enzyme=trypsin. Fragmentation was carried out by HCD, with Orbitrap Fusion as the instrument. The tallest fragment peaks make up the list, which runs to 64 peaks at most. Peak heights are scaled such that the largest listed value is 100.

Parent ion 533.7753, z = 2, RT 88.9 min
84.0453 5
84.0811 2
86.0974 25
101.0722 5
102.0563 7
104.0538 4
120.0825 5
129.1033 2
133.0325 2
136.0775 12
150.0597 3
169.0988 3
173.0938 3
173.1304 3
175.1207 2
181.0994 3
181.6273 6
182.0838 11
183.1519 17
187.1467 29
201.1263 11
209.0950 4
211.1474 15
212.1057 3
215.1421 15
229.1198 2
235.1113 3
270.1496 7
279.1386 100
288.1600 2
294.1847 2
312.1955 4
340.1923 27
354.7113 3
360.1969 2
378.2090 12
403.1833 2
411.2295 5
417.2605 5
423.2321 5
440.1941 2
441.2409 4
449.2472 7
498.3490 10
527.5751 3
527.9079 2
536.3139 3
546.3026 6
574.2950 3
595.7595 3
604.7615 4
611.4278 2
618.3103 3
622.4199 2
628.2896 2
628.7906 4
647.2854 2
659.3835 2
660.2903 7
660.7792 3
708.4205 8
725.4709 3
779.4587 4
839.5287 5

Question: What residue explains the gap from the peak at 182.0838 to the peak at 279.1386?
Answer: A difference of 97.0548 is observed; it matches proline (P), residue mass 97.0528.

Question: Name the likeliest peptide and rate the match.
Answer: TLYAPIEPY, probability 99%

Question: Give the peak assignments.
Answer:
84.0453: imm(E-H2O)
86.0974: imm(L/I)
102.0563: imm(E)
136.0775: imm(Y)
169.0988: int. AP
182.0838: y1
183.1519: int. PI-CO
187.1467: a2
211.1474: int. PI
215.1421: b2
235.1113: int. YA
279.1386: y2
340.1923: int. PIE
360.1969: b3-H2O
378.2090: b3
411.2295: int. APIE
449.2472: b4
546.3026: b5
659.3835: b6

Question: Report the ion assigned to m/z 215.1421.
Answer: Assignment for m/z 215.1421: b2, i.e. the first 2 residues (TL), charge 1+.

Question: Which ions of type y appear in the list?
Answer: y1 and y2.